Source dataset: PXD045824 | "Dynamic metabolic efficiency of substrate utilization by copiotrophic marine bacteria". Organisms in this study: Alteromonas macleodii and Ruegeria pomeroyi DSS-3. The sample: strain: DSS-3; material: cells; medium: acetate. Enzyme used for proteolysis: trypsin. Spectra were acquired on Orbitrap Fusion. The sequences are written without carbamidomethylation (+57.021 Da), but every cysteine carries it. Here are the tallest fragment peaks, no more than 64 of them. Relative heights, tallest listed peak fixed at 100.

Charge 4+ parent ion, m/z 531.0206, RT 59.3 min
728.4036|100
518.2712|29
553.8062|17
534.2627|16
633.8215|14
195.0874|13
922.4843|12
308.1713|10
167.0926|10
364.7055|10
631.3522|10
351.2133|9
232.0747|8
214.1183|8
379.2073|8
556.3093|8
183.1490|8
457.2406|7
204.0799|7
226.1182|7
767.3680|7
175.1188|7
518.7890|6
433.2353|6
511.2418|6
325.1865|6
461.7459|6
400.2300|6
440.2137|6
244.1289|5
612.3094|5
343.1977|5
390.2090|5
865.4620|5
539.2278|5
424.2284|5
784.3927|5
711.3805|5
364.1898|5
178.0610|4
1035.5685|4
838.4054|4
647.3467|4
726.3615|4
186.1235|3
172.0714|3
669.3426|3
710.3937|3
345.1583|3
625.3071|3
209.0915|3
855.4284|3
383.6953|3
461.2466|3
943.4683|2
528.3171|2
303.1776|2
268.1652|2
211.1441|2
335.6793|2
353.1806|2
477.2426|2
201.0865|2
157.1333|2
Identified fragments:
y1+	175.1188
y3+	303.1776
y4+	390.2090
y5+	461.2466
y6+	518.2712
y7+	631.3522
y8+	728.4036
y8++	364.7055
y9+	865.4620
y9++	433.2353
y10+	922.4843
y10++	461.7459
y11+	1035.5685
y12++	553.8062
y13++	633.8215
y14++	669.3426
y16++	726.3615
b2+	244.1289
b3+	343.1977
b4+	457.2406
b5+	556.3093
b6++	335.6793
b7++	364.1898
b8+	784.3927
b9+	855.4284
y8-H2O+	710.3937
y8-NH3+	711.3805
y9-H2O++	424.2284
y13-NH3++	625.3071
b2-H2O+	226.1182
b3-H2O+	325.1865
b4-NH3+	440.2137
b8-NH3+	767.3680
b8-H2O++	383.6953
b9-NH3+	838.4054
a5+	528.3171
internal GH-CO	167.0926
internal NG	172.0714
internal PI-CO	183.1490
internal VN-CO	186.1235
internal GH	195.0874
internal AC-CO	204.0799
internal PI	211.1441
internal VN	214.1183
internal AC	232.0747
internal PIG	268.1652
internal LGH	308.1713
internal CAL	345.1583
internal ALGH	379.2073
Candidates:
1. DKVNVNGGACALGHPIGASGAR [0.99]
Elemental formula: C87H145N31O29S | Monoisotopic mass: 2120.0545 Da | Matched intensity: 84% | Cleavages seen: 19 of 21 | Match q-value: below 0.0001 | Source protein: Acetyl-CoA C-acetyltransferase (SPO3408, Q5LN04) | Protein positions: 333-354 | Species: Ruegeria pomeroyi | Measured neutral mass: 2120.053 Da | Order not fixed by the main ion series: D1-K2, G20-A21
Likely also present: VKDETLEGAIGSQSR/3 at m/z 530.61, with y4+ 477.2426, y5+ 534.2627, y6+ 647.3467, b9+ 943.4683